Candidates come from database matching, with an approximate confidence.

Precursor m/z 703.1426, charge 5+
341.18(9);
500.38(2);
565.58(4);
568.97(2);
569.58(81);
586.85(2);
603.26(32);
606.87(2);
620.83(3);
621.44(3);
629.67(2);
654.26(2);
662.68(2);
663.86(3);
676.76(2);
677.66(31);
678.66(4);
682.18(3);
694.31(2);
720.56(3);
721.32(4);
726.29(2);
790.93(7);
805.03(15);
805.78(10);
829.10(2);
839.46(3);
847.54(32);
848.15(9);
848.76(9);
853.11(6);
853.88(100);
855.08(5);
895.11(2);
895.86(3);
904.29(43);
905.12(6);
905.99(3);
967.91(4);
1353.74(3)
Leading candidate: none found
Measured neutral mass: 3510.677 Da

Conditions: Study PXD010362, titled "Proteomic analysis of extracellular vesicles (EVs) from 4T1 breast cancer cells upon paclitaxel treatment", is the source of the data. Species: Mus musculus. Sample conditions: strain: 4T1; material: extracellular vesicles; treatment: vehicle (cremophor); time: 72 h; medium: EV-depleted medium with 5% FBS. Spectrometer: LTQ Orbitrap Elite. The fragment scans are low resolution (about ±0.5 m/z).